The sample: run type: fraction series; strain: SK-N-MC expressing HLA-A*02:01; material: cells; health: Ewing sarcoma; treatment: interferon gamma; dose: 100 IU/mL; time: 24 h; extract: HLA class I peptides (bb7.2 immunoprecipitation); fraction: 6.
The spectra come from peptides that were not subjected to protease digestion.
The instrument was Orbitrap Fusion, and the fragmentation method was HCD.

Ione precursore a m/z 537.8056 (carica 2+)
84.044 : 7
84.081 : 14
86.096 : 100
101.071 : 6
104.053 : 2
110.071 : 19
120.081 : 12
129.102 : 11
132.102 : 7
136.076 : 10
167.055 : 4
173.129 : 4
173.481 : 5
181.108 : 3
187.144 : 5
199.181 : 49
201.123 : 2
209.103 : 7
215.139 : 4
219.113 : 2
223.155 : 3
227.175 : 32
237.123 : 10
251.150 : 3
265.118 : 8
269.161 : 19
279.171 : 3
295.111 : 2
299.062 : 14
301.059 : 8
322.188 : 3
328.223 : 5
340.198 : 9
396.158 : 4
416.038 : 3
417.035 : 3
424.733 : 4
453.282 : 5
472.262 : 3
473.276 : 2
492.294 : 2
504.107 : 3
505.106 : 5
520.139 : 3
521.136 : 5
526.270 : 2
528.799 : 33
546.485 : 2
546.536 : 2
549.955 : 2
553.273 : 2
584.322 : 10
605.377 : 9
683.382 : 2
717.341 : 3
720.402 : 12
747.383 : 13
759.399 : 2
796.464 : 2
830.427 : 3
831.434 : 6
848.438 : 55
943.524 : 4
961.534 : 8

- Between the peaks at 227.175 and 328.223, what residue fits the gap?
  The peaks are 101.048 apart, matching threonine (T) with residue mass 101.048.

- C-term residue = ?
  That is leucine or isoleucine (L/I).

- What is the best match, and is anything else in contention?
  LLTYMIAHI, 99%

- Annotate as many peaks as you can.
  m/z 86.096: imm(L/I)
m/z 104.053: imm(M)
m/z 110.071: imm(H)
m/z 132.102: y1
m/z 136.076: imm(Y)
m/z 181.108: internal-AH-CO
m/z 187.144: internal-LT-CO
m/z 199.181: a2
m/z 209.103: internal-AH
m/z 215.139: internal-LT
m/z 227.175: b2
m/z 237.123: internal-TY-CO
m/z 251.150: y2-H2O
m/z 265.118: internal-TY
m/z 269.161: y2
m/z 295.111: internal-YM
m/z 322.188: y3-H2O
m/z 328.223: b3
m/z 340.198: y3
m/z 396.158: internal-TYM
m/z 453.282: y4
m/z 473.276: b4-H2O
m/z 528.799: parent-H2O 2+
m/z 584.322: y5
m/z 747.383: y6
m/z 830.427: y7-H2O
m/z 848.438: y7
Likely also present: ILQDGRIFI [z=2] - y2 279.171, y5 605.377, b6 683.382, y6 720.402, b7 796.464